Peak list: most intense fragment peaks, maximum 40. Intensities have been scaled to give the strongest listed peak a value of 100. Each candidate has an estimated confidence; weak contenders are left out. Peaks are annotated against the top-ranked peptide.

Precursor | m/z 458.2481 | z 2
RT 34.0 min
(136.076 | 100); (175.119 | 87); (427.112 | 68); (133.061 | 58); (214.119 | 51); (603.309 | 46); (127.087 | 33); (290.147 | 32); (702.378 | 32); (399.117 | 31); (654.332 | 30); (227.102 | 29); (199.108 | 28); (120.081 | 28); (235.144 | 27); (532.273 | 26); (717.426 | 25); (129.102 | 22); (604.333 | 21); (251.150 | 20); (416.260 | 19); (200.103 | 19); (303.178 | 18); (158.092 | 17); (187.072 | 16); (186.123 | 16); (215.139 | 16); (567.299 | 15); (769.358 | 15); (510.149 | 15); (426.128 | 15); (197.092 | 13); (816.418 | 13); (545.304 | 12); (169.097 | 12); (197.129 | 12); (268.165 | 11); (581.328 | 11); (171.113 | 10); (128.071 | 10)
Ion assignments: y1 +R (175.119), y2 +D (290.147), y4 +LE (532.273), y5 +A (603.309), y6 +V (702.378), y7 +N (816.418), b2 +VN (214.119), y1-17 (158.092), b2-17 (197.092), a2 (186.123)
ID: VNVALEDR [99%]
Modified residues: none; Mass error: -0.5 ppm; Explained intensity: 31%; From protein: Dynein axonemal heavy chain 2 (PTSG_02320, F2U1V3); Taxon: Salpingoeca rosetta; Stretches of unproven order: L5-E6

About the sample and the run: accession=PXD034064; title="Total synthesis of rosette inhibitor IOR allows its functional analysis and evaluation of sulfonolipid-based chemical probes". Cleavage enzyme: trypsin.